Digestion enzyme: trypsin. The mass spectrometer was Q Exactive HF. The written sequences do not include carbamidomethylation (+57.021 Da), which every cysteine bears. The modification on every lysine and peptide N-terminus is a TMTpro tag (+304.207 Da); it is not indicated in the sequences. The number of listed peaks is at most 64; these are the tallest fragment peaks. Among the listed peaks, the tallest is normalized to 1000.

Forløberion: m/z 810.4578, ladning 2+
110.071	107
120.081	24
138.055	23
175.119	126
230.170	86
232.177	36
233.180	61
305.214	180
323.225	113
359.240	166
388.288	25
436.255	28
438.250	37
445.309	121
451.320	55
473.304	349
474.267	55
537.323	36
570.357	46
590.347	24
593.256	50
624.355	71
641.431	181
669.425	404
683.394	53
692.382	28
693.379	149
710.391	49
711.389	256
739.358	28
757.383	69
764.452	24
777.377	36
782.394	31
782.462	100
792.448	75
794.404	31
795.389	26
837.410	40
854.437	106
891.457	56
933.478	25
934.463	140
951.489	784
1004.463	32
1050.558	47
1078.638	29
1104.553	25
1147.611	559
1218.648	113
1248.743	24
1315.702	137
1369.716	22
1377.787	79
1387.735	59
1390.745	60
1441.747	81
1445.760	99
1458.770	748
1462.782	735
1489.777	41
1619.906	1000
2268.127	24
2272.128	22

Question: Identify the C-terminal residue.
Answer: Arginine (R).

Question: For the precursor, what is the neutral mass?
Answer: By the relation M = (m/z − 1.00728) × 2, M is 1618.901 Da.

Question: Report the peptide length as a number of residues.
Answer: Its length is 13 residues.

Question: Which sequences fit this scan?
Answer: PAPVPPPGEDALR (almost certain)

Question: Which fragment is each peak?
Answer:
175.119 → y1
359.240 → y3
474.267 → y4
757.383 → y7
854.437 → y8
951.489 → y9
1050.558 → y10
1147.611 → y11
1218.648 → y12
473.304 → b2
570.357 → b3
669.425 → b4
837.410 → y8-NH3
933.478 → y9-H2O
934.463 → y9-NH3
445.309 → a2
641.431 → a4
1619.906 → precursor
593.256 → int PPPGED
305.214 → whole tag

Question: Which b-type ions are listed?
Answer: b2, b3 and b4.

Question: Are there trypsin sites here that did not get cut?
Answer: Zero.

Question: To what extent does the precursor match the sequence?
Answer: The error is +0.4 ppm relative to the theoretical m/z of 810.4574.